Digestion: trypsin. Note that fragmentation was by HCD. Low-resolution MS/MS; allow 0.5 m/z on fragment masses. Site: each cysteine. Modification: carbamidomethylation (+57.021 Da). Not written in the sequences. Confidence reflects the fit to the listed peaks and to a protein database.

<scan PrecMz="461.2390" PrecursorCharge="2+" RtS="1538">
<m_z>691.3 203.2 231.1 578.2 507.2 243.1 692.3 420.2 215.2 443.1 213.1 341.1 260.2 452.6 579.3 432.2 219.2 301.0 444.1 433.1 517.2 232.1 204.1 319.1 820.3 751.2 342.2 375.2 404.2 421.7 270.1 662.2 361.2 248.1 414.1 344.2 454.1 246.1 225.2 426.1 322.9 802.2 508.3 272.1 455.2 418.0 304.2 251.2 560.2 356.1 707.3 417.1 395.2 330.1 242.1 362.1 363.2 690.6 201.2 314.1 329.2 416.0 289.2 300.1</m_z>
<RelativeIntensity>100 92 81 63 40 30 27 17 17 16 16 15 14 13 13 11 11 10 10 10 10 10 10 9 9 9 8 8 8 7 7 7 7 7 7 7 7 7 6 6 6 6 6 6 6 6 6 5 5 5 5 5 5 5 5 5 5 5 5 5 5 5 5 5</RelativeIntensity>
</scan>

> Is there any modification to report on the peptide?
No, none to report.

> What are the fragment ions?
y2: 260.2
y3: 420.2
y4: 507.2
y5: 578.2
y6: 691.3
y7: 820.3
b2: 231.1
b3: 344.2
b6: 662.2
y2-H2O: 242.1
y2-NH3: 243.1
y5-H2O: 560.2
b2-H2O: 213.1
a2: 203.2
y4 M+1: 508.3
y5 M+1: 579.3
y6 M+1: 692.3

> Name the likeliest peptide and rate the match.
TELASCLK (confident)

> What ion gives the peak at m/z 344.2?
m/z 344.2: b3, the first 3 residues (TEL), charge 1+.

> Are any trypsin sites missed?
No site was missed.

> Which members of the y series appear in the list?
y2, y3, y4, y5, y6 and y7.